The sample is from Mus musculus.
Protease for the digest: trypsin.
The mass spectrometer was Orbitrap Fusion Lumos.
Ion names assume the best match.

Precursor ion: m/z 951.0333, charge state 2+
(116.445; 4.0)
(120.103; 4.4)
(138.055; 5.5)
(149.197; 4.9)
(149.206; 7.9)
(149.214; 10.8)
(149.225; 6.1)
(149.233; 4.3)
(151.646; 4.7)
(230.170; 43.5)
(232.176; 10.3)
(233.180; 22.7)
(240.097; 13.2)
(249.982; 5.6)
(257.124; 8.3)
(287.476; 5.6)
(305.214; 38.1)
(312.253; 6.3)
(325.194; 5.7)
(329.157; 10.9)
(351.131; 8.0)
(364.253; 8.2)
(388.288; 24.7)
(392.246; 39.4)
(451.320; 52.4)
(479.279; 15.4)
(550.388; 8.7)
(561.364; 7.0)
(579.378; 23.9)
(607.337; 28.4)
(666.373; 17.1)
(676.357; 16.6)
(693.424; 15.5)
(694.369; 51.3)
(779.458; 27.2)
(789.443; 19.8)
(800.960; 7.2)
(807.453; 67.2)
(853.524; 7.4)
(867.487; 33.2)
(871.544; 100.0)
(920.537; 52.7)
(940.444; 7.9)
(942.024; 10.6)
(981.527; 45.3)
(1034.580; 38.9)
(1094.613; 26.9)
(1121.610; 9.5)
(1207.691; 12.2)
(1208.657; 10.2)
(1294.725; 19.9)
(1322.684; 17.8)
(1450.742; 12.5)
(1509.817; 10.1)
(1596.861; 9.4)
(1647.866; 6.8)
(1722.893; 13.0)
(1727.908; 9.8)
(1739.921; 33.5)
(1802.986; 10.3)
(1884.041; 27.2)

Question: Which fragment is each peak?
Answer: cleaved tag at 305.214 | a1 at 364.253 | b1 at 392.246 | y1 at 451.320 | b2 at 479.279 | y2-H2O at 561.364 | y2 at 579.378 | b3 at 607.337 | a4 at 666.373 | b4-H2O at 676.357 | y3 at 693.424 | b4 at 694.369 | a5 at 779.458 | b5-H2O at 789.443 | b5 at 807.453 | y5 at 867.487 | b6 at 920.537 | precursor-H2O++ at 942.024 | y6 at 981.527 | b7 at 1034.580 | y7 at 1094.613 | b8 at 1121.610 | y8 at 1207.691 | y9 at 1294.725 | b10 at 1322.684 | b11 at 1450.742 | y11 at 1509.817

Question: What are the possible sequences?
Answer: [+304.2071]-SSQSLLNSSNQK[+304.2071], 99%

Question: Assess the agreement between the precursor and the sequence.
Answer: The m/z calculates to 951.0328, so the error is +0.5 ppm.

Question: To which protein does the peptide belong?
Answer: B cell antigen receptor (A2N1N1), residues 44 to 55; the same sequence is also encoded elsewhere (other genes: 1).